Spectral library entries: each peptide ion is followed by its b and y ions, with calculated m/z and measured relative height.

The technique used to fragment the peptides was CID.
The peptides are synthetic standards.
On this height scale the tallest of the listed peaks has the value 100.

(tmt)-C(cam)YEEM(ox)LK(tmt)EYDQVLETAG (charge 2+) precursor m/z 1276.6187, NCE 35
[390.20,2] "b1",[490.25,3] "y5",[553.26,5] "b2",[682.31,13] "b3",[717.38,5] "y7",[779.39,5] "b8^2+",[811.35,12] "b4",[832.40,5] "y8",[860.92,13] "b9^2+",[871.45,3] "y13^2+"
[918.43,91] "b10^2+",[935.97,2] "y14^2+",[958.38,9] "b5",[982.46,54] "b11^2+",[995.47,2] "y9",[1000.49,21] "y15^2+",[1032.00,41] "b12^2+",[1071.47,5] "b6",[1082.02,2] "y16^2+",[1088.54,62] "b13^2+"
[1124.51,5] "y10",[1153.06,100] "b14^2+",[1203.58,57] "b15^2+",[1239.10,37] "b16^2+",[1428.73,5] "b7",[1481.77,7] "y11",[1557.77,8] "b8",[1594.85,1] "y12",[1720.83,3] "b9",[1741.89,1] "y13"
[1835.86,12] "b10",[1870.93,1] "y14",[1963.92,2] "b11",[1999.97,2] "y15"

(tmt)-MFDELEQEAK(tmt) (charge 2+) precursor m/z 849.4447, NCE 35
[361.21,14] "b1",[376.28,15] "y1",[447.31,29] "y2",[508.28,10] "b2",[576.36,13] "y3",[623.31,100] "b3",[704.41,27] "y4",[752.35,34] "b4",[833.46,18] "y5",[865.43,15] "b5"
[946.54,22] "y6",[994.48,31] "b6",[1075.58,66] "y7",[1122.53,14] "b7",[1190.61,15] "y8",[1251.58,24] "b8",[1322.61,13] "b9",[1337.68,20] "y9"

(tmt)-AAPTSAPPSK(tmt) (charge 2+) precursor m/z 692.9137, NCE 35
[301.21,15] "b1",[372.24,29] "b2",[376.28,10] "y1",[463.31,4] "y2",[469.30,1] "b3",[507.30,1] "y8^2+",[542.81,2] "y9^2+",[560.36,6] "y3",[570.34,6] "b4",[657.41,100] "y4"
[728.45,56] "y5",[815.48,6] "y6",[825.47,2] "b7",[916.53,3] "y7",[1009.55,2] "b9",[1013.58,55] "y8",[1084.62,10] "y9"

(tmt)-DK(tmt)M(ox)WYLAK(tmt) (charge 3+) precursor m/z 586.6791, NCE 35
[345.20,33] "b1",[376.28,33] "y1",[447.31,100] "y2",[518.29,33] "b4^2+",[560.40,100] "y3",[599.82,67] "b5^2+",[656.36,67] "b6^2+",[707.42,67] "y7^2+",[723.46,67] "y4"

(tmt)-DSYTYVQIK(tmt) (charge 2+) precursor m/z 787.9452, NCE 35
[345.20,52] "b1",[358.75,7] "y4^2+",[376.28,83] "y1",[432.23,24] "b2",[440.28,4] "y5^2+",[489.36,53] "y2",[490.80,7] "y6^2+",[572.33,8] "y7^2+",[595.29,40] "b3",[615.85,7] "y8^2+"
[617.42,87] "y3",[696.34,56] "b4",[716.49,84] "y4",[859.40,79] "b5",[879.55,67] "y5",[958.47,89] "b6",[980.60,72] "y6",[1086.53,100] "b7",[1143.66,25] "y7",[1199.61,56] "b8"
[1230.69,67] "y8"

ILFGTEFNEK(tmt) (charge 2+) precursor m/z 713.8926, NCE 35
[227.18,3] "b2",[374.24,3] "b3",[376.28,24] "y1",[431.27,1] "b4",[498.76,1] "y6^2+",[505.32,13] "y2",[527.27,5] "y7^2+",[532.31,3] "b5",[600.81,100] "y8^2+",[619.36,28] "y3"
[657.35,9] "y9^2+",[661.36,15] "b6",[766.43,31] "y4",[808.42,6] "b7",[895.47,17] "y5",[922.47,5] "b8",[996.52,8] "y6",[1051.51,8] "b9",[1053.54,17] "y7",[1200.61,6] "y8"

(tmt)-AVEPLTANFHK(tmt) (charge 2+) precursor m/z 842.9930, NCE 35
[301.21,25] "b1",[376.28,28] "y1",[400.28,30] "b2",[473.77,2] "y6^2+",[513.33,22] "y2",[529.32,82] "b3",[530.31,23] "y7^2+",[578.84,10] "y8^2+",[626.37,5] "b4",[643.36,1] "y9^2+"
[655.36,3] "b10^2+",[660.40,14] "y3",[692.89,4] "y10^2+",[739.46,13] "b5",[774.45,16] "y4",[845.48,1] "y5",[911.54,7] "b7",[946.53,15] "y6",[1025.58,12] "b8",[1059.61,5] "y7"
[1156.67,100] "y8",[1172.65,14] "b9",[1285.71,22] "y9",[1309.71,13] "b10",[1384.78,13] "y10"

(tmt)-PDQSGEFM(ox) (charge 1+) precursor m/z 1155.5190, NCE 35
[442.16,59] "y3",[570.31,16] "b3",[657.34,16] "b4",[714.28,11] "y6",[843.40,84] "b6",[990.47,100] "b7"

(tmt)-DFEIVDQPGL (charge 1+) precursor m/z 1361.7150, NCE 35
[492.27,4] "b2",[621.31,28] "b3",[734.39,25] "b4",[833.46,25] "b5",[948.49,100] "b6",[1076.55,87] "b7",[1173.60,4] "b8",[1230.62,5] "b9"

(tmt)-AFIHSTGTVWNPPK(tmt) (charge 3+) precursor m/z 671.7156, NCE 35
[285.69,9] "y3^2+",[301.21,2] "b1",[342.72,2] "y4^2+",[349.71,1] "b4^2+",[376.28,16] "y1",[393.23,2] "b5^2+",[435.76,1] "y5^2+",[443.75,2] "b6^2+",[472.26,2] "b7^2+",[473.33,17] "y2"
[522.79,3] "b8^2+",[561.36,4] "b3",[570.38,65] "y3",[572.32,24] "b9^2+",[614.85,1] "y9^2+",[658.36,6] "y10^2+",[665.36,3] "b10^2+",[684.42,19] "y4",[698.42,6] "b4",[722.38,100] "b11^2+"
[726.89,2] "y11^2+",[770.91,5] "b12^2+",[785.45,1] "b5",[870.50,16] "y5",[886.50,1] "b6",[969.57,3] "y6",[1127.64,1] "y8",[1143.64,3] "b9",[1443.76,2] "b11"

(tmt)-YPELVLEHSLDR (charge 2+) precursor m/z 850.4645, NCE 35
[290.15,1] "y2",[393.23,43] "b1",[490.26,4] "y4",[605.84,4] "b8^2+",[619.33,16] "b3",[627.32,32] "y5",[649.35,6] "b9^2+",[654.35,8] "y11^2+",[705.90,1] "b10^2+",[732.41,11] "b4"
[756.36,7] "y6",[763.41,9] "b11^2+",[831.48,16] "b5",[869.45,11] "y7",[944.57,13] "b6",[968.52,10] "y8",[1073.61,32] "b7",[1081.60,17] "y9",[1210.64,6] "y10",[1297.70,1] "b9"
[1307.70,100] "y11",[1525.81,23] "b11"

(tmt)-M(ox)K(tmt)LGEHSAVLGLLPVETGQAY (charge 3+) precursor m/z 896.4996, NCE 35
[668.29,2] "y6",[714.41,5] "b9^2+",[767.36,2] "y7",[847.55,2] "b3",[856.00,44] "b12^2+",[864.41,26] "y8",[912.54,100] "b13^2+",[977.49,7] "y9",[1010.61,10] "b15^2+",[1075.13,12] "b16^2+"
[1125.65,3] "b17^2+",[1147.60,2] "y11",[1154.16,4] "b18^2+",[1218.19,3] "b19^2+",[1260.68,2] "y12"

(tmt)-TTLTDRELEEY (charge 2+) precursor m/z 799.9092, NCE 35
[331.22,7] "b1",[419.70,1] "y6^2+",[432.27,7] "b2",[459.27,10] "b6^2+",[523.79,11] "b7^2+",[527.74,3] "y8^2+",[545.35,13] "b3",[553.25,2] "y4",[580.33,10] "b8^2+",[584.28,2] "y9^2+"
[634.80,4] "y10^2+",[644.85,46] "b9^2+",[646.40,11] "b4",[709.37,100] "b10^2+",[761.42,67] "b5",[838.39,61] "y6",[917.53,2] "b6",[953.42,5] "y7",[1046.57,2] "b7",[1054.47,10] "y8"
[1159.65,3] "b8",[1167.55,6] "y9",[1268.60,15] "y10",[1288.69,5] "b9",[1417.74,2] "b10"

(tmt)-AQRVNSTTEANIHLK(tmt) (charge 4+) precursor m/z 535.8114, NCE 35
[376.28,62] "y1",[429.27,2] "b2",[489.36,100] "y2",[493.78,2] "b7^2+",[527.32,4] "y7^2+",[577.84,4] "y8^2+",[626.42,36] "y3",[628.36,4] "y9^2+",[671.88,2] "y10^2+",[757.91,62] "b12^2+"
[826.44,2] "b13^2+"